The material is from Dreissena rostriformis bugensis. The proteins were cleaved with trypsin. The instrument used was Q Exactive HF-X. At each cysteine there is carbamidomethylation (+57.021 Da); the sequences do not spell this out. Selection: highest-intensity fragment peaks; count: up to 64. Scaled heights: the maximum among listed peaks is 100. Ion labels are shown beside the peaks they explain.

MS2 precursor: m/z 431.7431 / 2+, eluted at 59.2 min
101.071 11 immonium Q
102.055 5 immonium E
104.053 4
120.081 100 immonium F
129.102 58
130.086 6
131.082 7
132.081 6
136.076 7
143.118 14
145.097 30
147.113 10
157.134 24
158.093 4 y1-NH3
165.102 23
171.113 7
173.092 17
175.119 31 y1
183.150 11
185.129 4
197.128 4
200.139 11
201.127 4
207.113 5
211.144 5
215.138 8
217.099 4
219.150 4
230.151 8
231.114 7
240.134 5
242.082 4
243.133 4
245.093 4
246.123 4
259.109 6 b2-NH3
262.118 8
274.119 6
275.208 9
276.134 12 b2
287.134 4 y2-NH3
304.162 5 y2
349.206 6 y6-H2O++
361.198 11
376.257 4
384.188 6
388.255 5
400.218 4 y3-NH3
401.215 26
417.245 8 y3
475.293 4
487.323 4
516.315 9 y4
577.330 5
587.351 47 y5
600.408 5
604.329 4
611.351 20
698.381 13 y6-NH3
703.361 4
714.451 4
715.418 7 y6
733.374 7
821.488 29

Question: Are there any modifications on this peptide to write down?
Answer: No, nothing to report.

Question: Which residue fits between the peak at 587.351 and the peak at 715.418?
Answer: Observed difference: 128.067. Matching residue: glutamine (Q). Residue mass: 128.059.

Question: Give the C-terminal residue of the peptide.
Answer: That is arginine (R).

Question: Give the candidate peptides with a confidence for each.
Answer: FQAVLER
Chance of being right: 0.99

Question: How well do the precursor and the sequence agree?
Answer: The expected m/z is 431.7427, making the error +0.9 ppm.

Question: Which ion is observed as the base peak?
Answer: Peak at m/z 120.081, assigned immonium F: the immonium ion of phenylalanine.

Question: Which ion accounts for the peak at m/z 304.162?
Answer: m/z: 304.162 | Ion: y2 | Description: the last 2 residues (ER), charge 1+

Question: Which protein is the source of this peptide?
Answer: Uncharacterized protein (DPMN_031324, A0A9D4RH80, Dreissena polymorpha), residues 1427 to 1433.